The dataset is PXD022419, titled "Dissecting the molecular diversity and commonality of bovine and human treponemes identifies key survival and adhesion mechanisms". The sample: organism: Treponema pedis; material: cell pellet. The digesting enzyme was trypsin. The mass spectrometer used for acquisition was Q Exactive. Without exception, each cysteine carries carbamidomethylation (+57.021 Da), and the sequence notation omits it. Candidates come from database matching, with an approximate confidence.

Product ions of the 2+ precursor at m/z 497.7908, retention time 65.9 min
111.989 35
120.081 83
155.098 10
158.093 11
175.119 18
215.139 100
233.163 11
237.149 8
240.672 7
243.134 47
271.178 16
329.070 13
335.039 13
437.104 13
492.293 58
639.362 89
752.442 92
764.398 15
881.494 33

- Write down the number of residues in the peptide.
  It contains 8 residues.

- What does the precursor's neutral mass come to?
  993.567 Da. Working: subtract the proton mass 1.00728 from the m/z, then multiply by 2.

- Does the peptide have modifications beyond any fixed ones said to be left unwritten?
  None.

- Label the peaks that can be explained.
  175.119	y1 +R
492.293	y4 +GFL
639.362	y5 +F
752.442	y6 +L
881.494	y7 +E
243.134	b2 +LE
158.093	y1-NH3
271.178	y2-NH3
215.139	a2
120.081	immonium F

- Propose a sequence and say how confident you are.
  LELFGFLR
Match confidence: very high

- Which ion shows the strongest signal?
  Peak m/z 215.139 -> a2: the first 2 residues (LE), charge 1+, minus CO.

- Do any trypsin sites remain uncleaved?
  No missed sites.